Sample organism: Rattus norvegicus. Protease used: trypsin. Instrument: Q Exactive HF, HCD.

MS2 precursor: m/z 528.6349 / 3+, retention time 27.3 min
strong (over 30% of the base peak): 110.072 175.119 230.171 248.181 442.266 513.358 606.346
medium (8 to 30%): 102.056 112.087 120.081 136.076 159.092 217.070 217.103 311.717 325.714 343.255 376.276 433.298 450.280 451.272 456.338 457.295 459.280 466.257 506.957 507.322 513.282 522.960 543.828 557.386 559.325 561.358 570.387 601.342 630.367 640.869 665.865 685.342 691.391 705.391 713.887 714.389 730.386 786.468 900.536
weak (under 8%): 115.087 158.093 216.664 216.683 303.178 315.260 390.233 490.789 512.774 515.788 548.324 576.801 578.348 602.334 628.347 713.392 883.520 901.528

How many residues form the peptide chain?
Length: 11 residues.

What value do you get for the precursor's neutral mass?
That works out to 1582.883 Da: (m/z − 1.00728) × 3.

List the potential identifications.
(tmt)-VTEALRPFHER
Assignment confidence: 0.99
Lower-ranked matches: none close

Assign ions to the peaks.
immonium E	102.056
immonium H	110.072
immonium R-NH3	112.087
immonium F	120.081
y1-NH3+	158.093
y1+	175.119
cleaved tag	230.171
b6++	450.280
y8++	513.282
precursor-NH3+++	522.960
b3+	559.325
b4+	630.367
b9++	640.869
y5+	685.342
b10++	705.391

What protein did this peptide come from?
Dedicator of cyto-kinesis 1 (Dock1, A0ABK0LYE1), residues 1607 to 1617.

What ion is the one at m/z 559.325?
What appears at m/z 559.325 is b3+, namely the first 3 residues (VTE), charge 1+.

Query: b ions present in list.
b3, b4, b6, b9 and b10.